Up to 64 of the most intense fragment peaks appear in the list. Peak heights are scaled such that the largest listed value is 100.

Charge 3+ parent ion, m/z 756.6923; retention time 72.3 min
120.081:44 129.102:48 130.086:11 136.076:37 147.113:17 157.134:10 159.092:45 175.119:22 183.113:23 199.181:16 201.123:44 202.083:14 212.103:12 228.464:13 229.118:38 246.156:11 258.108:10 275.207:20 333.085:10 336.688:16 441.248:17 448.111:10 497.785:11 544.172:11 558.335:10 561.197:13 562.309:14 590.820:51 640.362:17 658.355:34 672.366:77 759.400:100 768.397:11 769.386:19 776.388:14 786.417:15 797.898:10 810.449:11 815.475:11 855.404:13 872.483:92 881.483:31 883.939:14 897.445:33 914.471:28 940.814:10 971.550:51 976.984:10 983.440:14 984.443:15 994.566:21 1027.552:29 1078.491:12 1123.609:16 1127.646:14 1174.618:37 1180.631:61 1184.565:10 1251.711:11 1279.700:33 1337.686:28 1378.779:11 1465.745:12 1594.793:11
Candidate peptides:
- IDCDNLEQYFIQQGGGPDKK (confidence 0.99)
Modified residues: none
Elemental formula: C98H150N26O34S
Precursor error: +1.0 ppm
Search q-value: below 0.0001
Taxon: Homo sapiens
Precursor neutral mass: 2267.055 Da
Residues whose order the peaks leave open: I1-D2, C3-N5, G14-D18
Fragment matches:
120.081 44 F immonium
129.102 48 y_1-18
130.086 11 y_1-17
136.076 37 Y immonium
147.113 17 y_1
157.134 10 none
159.092 45 none
175.119 22 none
183.113 23 none
199.181 16 none
201.123 44 a_2
202.083 14 none
212.103 12 internal-GGP
228.464 13 none
229.118 38 b_2
246.156 11 none
258.108 10 none
275.207 20 y_2
333.085 10 internal-CDN
336.688 16 none
441.248 17 none
448.111 10 internal-DCDN
497.785 11 none
544.172 11 b_5-17
558.335 10 none
561.197 13 b_5
562.309 14 none
590.820 51 none
640.362 17 none
658.355 34 y_7
672.366 77 none
759.400 100 none
768.397 11 y_8-18
769.386 19 y_8-17
776.388 14 none
786.417 15 y_8
797.898 10 y_14(2+)
810.449 11 none
815.475 11 none
855.404 13 none
872.483 92 none
881.483 31 none
883.939 14 none
897.445 33 y_9-17
914.471 28 y_9
940.814 10 none
971.550 51 none
976.984 10 none
983.440 14 none
984.443 15 none
994.566 21 none
1027.552 29 y_10
1078.491 12 none
1123.609 16 none
1127.646 14 none
1174.618 37 y_11
1180.631 61 none
1184.565 10 none
1251.711 11 none
1279.700 33 none
1337.686 28 y_12
1378.779 11 none
1465.745 12 y_13
1594.793 11 y_14

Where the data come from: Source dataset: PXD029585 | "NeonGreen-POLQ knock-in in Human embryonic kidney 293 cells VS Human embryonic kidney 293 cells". This sample is of Homo sapiens origin. Conditions of this sample: strain: HEK-293T; material: nuclear extract; extract: mNeonGreen-Trap immunoprecipitation. Proteolysis: trypsin. Mass spectrometer: Orbitrap Exploris 480. Fragmentation method: HCD.